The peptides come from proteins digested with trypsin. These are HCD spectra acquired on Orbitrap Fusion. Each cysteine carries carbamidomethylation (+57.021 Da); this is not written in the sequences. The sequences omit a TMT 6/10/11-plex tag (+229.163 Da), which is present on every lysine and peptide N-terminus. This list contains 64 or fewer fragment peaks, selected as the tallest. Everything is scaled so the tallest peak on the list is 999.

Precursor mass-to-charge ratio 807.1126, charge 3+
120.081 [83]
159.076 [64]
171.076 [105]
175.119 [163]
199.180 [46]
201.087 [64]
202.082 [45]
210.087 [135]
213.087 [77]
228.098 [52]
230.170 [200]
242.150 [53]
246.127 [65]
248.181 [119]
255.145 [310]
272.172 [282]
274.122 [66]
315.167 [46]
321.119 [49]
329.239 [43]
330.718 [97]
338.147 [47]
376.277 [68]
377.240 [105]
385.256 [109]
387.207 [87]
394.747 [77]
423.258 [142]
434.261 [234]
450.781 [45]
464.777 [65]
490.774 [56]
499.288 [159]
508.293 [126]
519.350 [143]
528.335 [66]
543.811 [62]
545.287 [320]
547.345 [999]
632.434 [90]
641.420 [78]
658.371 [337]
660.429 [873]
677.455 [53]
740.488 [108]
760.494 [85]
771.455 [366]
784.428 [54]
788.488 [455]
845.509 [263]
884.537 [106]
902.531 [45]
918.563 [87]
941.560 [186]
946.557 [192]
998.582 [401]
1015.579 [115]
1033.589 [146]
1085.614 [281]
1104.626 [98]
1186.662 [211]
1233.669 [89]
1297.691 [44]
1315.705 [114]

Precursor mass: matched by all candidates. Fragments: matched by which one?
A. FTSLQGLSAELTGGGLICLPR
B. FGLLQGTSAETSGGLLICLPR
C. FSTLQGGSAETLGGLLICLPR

(B)

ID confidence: almost certain, 99%
Assigned peaks: 547.345 is b3; 660.429 is b4; 788.488 is b5; 998.582 is y9; 771.455 is y6; 658.371 is y5; 545.287 is y4; 255.145 is y2-NH3; 272.172 is y2; 1085.614 is y10; 845.509 is b6; 434.261 is b2; 1186.662 is y11; 230.170 is tag ion; 946.557 is b7; 941.560 is y8; 175.119 is y1; 1033.589 is b8; 519.350 is a3; 1015.579 is b8-H2O; 1315.705 is y12; 385.256 is y3; 884.537 is y7; 377.240 is b1; 1104.626 is b9; 632.434 is a4; 1233.669 is b10; 387.207 is int(LIC); 918.563 is a7; 760.494 is a5; 120.081 is immonium F; 274.122 is int(IC); 246.127 is int(IC-CO); 159.076 is int(GT); 201.087 is int(AE); 242.150 is int(LQ); 315.167 is int(SGGL); 202.082 is int(SGG); 1297.691 is y12-H2O